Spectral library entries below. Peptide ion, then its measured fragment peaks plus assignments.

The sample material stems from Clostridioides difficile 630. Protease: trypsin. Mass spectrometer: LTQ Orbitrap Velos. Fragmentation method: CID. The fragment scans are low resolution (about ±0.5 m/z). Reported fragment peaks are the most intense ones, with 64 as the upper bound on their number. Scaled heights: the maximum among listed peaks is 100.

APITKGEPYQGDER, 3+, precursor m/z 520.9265
169.08=2 (b2)
260.20=7
262.08=16
282.15=3 (b3)
293.86=3
304.16=21 (y2)
315.16=3
357.27=4
374.29=3
375.20=5
382.63=3
391.35=5
395.19=4
420.48=5
427.26=4
428.30=3
432.79=11 (y7^2+)
443.91=3
456.43=4
459.40=3
465.14=9 (y12^3+)
466.11=8
467.34=4
470.38=2
476.26=18 (y4)
477.31=4 (y4 13C)
479.42=12 (b9^2+)
481.54=3
485.41=3
486.42=4
487.54=3
488.49=3
491.60=8
497.46=100 (y8^2+ or y13^3+)
498.55=4
500.34=4
502.16=14
503.18=23
504.32=8
507.90=4
509.09=6
511.07=34 (b5)
512.00=23
534.62=3
543.48=11 (b10^2+)
556.33=3
561.26=3
589.93=5 (y10^2+)
594.05=10
604.35=13 (y5)
605.41=3 (y5 13C)
610.82=4
620.69=4
626.42=2
629.53=25 (b12^2+)
640.55=32 (y11^2+)
688.10=3
692.37=2
697.11=94 (y12^2+)
698.07=7
715.29=4
745.63=13 (y13^2+)
764.44=3
957.59=3 (b9)
Reliability: 99%

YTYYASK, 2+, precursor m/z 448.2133
136.05=5
189.15=3
192.08=15
202.06=1
234.18=3 (y2)
235.12=7
237.13=21 (a2)
245.08=2
247.10=1
262.11=3
263.08=15
264.19=2
265.11=23 (b2)
305.24=3 (y3)
316.32=1
328.17=1
329.21=1
351.24=2
354.33=1
397.32=1
403.41=1
408.62=1
410.32=4 (b3-H2O)
415.59=1
417.54=2
421.15=1
423.60=1
424.29=3
425.53=3
426.34=2
428.37=1
429.54=4
430.38=11
431.27=2
432.19=3
433.97=1
436.05=1
436.78=2
439.10=100 (prec-H2O^2+)
439.74=15
457.31=2
468.30=9 (y4)
545.31=4
556.54=2
557.40=1
567.40=1
586.04=2
613.48=1
614.53=2
615.33=3
631.39=94 (y5)
632.36=19 (y5 13C)
633.33=48
634.33=8
714.37=1
731.56=1
732.42=14 (y6)
733.49=2 (y6 13C)
742.42=3
745.46=1
762.44=3
763.38=8
764.45=2
Reliability: 99%

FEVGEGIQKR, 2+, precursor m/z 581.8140
175.18=2 (y1)
186.03=4
249.06=12 (a2)
250.14=1
277.07=25 (b2)
278.07=3
286.08=1
301.22=1
303.30=2 (y2)
334.18=1
352.22=1
376.19=5 (b3)
377.15=1 (b3 13C)
394.35=9 (y7^2+)
413.36=1
431.31=7 (y3)
432.28=2 (y3 13C)
433.21=1
434.90=3 (y8-H2O^2+)
443.88=100 (y8^2+)
463.21=2
499.43=5 (y9-H2O^2+)
508.20=9 (y9^2+)
508.90=4
513.51=1
517.29=1
534.30=2
542.53=1
544.34=6
545.33=1
560.12=2
561.61=1
562.23=3 (b5)
563.65=7
564.43=4
566.37=1
572.69=13 (prec-H2O^2+)
573.40=9
601.39=29 (y5)
602.38=9 (y5 13C)
704.35=1
714.46=1
730.43=8 (y6)
731.50=4 (y6 13C)
732.37=2 (b7)
769.42=1
770.49=2
787.47=46 (y7)
788.47=17 (y7 13C)
842.46=1
860.41=1
869.64=2
886.57=31 (y8)
887.54=11 (y8 13C)
988.46=2 (b9)
989.65=1 (b9 13C)
1015.61=1
Reliability: 99%

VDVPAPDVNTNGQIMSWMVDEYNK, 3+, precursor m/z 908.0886
424.28=5 (y3)
480.29=6
482.20=21 (b5)
553.28=7 (y4)
554.42=5
651.54=5
668.35=29 (y5)
694.53=7 (b7)
702.70=5
711.14=16 (b14^2+)
767.42=33 (y6)
768.48=6 (y6 13C)
793.45=26 (b8)
797.68=11
881.65=7
890.55=12 (b9-NH3)
895.54=5
896.25=8
896.95=7
898.38=26 (y7)
899.37=10 (y7 13C)
957.51=5
960.81=6
965.66=42 (y16^2+)
966.58=9
970.23=6
978.66=15 (b18^2+)
979.53=5
994.58=7
1015.61=6
1019.16=7 (b19-H2O^2+)
1028.19=24 (b19^2+)
1029.12=8
1084.63=23 (y8)
1085.81=12
1107.74=7
1112.29=20 (y19-H2O^2+)
1113.16=10
1121.30=100 (y19^2+)
1122.06=15
1122.70=8 (b11)
1149.96=7
1150.70=7
1171.65=29 (y9)
1172.57=14 (y9 13C)
1187.84=7
1196.40=26
1197.12=15
1205.38=65 (y21^2+)
1206.20=9
1222.98=8
1231.92=21 (b22^2+)
1238.66=7
1240.97=16
1241.65=9
1280.78=5
1288.94=28 (b23^2+)
1289.75=11
1302.69=17 (y10)
1303.61=7 (y10 13C)
1307.68=10 (b13)
1308.67=5 (b13 13C)
1415.67=6 (y11)
1420.81=10 (b14)
Reliability: 99%

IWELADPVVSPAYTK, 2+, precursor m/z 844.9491
300.15=8 (b2)
411.23=4
429.20=18 (b3)
500.37=6
537.38=4
538.26=5
542.27=10 (b4)
543.35=4 (b4 13C)
579.42=20 (y5)
580.38=7 (y5 13C)
585.45=7 (a5)
595.39=6 (b5-H2O)
613.34=17 (b5)
614.39=7 (b5 13C)
666.38=64 (y6)
667.46=12 (y6 13C)
701.37=4
710.45=6 (b6-H2O)
722.04=5
728.36=51 (b6)
729.39=19 (b6 13C)
730.55=5
731.41=5
765.41=13 (y7)
766.47=7 (y7 13C)
788.27=5
789.09=5
804.93=4
823.34=7
827.54=20
828.54=11
833.30=4
834.59=4
836.11=8 (prec-H2O^2+)
864.59=4 (y8)
917.68=4
924.55=11 (b8)
941.62=12
961.58=100 (y9)
962.58=62 (y9 13C)
963.61=6
1013.64=6
1014.71=4
1023.59=51 (b9)
1024.62=29 (b9 13C)
1025.55=6
1065.88=4
1076.60=65 (y10)
1077.63=40 (y10 13C)
1078.65=5
1110.74=19 (b10)
1111.70=10 (b10 13C)
1143.75=6
1147.64=37 (y11)
1148.66=24 (y11 13C)
1153.84=5
1260.73=16 (y12)
1261.74=10 (y12 13C)
1278.67=5 (b12)
1389.86=16 (y13)
1390.78=12 (y13 13C)
1441.96=10 (b13)
1442.93=9 (b13 13C)
1542.87=5 (b14)
Reliability: 99%

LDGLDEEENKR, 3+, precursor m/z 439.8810
179.04=1
183.14=5
201.05=5 (a2)
229.07=10 (b2)
338.32=2 (y5^2+)
353.16=7
354.23=1
367.30=1
381.05=3
382.15=1
393.54=1
395.28=1
402.79=7 (y6^2+)
417.34=1
418.57=3
421.21=3
422.08=4
423.02=2
424.32=1
425.19=1
427.67=3
430.08=5
430.96=7
433.07=1
460.34=27 (y7^2+)
514.35=1
516.70=2
545.42=100 (y9^2+)
546.27=3
586.09=1
593.93=24 (y10-H2O^2+)
601.42=2
602.93=60 (y10^2+)
603.77=1
607.93=5
664.37=1
Reliability: 99%